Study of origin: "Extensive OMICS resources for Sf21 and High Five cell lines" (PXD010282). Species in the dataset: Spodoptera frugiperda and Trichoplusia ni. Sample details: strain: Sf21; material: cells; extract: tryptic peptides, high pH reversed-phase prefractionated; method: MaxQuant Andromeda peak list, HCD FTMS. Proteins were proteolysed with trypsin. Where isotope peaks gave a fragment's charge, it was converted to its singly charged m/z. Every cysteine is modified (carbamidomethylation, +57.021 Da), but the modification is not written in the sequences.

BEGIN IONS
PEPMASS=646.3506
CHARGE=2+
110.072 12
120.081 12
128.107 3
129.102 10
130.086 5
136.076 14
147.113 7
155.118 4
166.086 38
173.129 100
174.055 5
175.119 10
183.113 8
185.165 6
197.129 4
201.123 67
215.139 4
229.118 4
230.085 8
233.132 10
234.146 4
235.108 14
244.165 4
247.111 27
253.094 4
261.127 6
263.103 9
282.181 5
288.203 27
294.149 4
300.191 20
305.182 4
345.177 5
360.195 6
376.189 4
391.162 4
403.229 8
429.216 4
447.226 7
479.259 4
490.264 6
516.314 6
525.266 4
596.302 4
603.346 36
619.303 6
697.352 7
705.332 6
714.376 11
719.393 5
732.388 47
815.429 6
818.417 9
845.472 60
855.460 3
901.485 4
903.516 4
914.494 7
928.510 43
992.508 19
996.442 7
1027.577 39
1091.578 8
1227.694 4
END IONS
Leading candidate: SIVM[+15.9949]LESLDRI
Estimated confidence: secure, 99%
Competing matches: n/a
Elemental formula: C55H98N14O19S
Calculated monoisotopic mass: 1290.6853 Da
Mass error: +1.0 ppm
Intensity explained: 67%
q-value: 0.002
Species: Spodoptera frugiperda
Neutral mass: 1290.687 Da
Peaks accounted for: 288.203 = y2+; 403.229 = y3+; 516.314 = y4+; 603.346 = y5+; 732.388 = y6+; 845.472 = y7+; 992.508 = y8+; 1091.578 = y9+; 201.123 = b2+; 300.191 = b3+; 447.226 = b4+; 714.376 = y6-H2O+; 928.510 = y8-CH4SO+; 1027.577 = y9-CH4SO+; 183.113 = b2-H2O+; 282.181 = b3-H2O+; 429.216 = b4-H2O+; 173.129 = a2+; 229.118 = internal LD; 233.132 = internal M[+15.9949]L-CO; 247.111 = internal VM[+15.9949]; 261.127 = internal M[+15.9949]L; 360.195 = internal IVM[+15.9949]